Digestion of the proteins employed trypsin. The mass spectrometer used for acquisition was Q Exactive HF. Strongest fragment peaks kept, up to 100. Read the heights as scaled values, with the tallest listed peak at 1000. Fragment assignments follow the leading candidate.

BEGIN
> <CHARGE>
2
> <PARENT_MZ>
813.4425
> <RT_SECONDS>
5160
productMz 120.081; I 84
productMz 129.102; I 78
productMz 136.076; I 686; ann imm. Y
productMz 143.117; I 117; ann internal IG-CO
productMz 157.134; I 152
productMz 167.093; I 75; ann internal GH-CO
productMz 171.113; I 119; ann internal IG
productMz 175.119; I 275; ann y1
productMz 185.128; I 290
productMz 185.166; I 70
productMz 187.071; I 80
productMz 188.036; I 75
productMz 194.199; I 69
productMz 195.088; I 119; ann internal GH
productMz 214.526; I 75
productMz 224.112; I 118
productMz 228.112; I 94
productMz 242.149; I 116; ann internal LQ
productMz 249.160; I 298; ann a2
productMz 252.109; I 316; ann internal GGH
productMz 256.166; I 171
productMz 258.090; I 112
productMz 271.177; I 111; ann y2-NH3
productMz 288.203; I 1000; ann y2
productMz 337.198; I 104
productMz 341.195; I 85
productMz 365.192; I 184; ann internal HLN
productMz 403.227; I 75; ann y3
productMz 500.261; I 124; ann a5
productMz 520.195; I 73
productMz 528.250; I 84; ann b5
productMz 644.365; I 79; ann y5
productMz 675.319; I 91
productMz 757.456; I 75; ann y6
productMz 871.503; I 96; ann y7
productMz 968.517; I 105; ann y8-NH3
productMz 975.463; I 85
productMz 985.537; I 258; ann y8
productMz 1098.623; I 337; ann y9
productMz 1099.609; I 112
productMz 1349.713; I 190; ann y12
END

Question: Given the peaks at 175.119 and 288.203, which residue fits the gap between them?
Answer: Peak-to-peak difference 113.084; matches leucine or isoleucine (L/I), residue mass 113.084.

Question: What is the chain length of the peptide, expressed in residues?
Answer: 14 amino acid residues.

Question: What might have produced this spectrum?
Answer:
- YIGGHLNNLQLDLR | 99%

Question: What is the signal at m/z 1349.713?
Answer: The ion at m/z 1349.713 is y12, corresponding to the last 12 residues (GGHLNNLQLDLR), charge 1+.

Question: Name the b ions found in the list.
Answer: b5.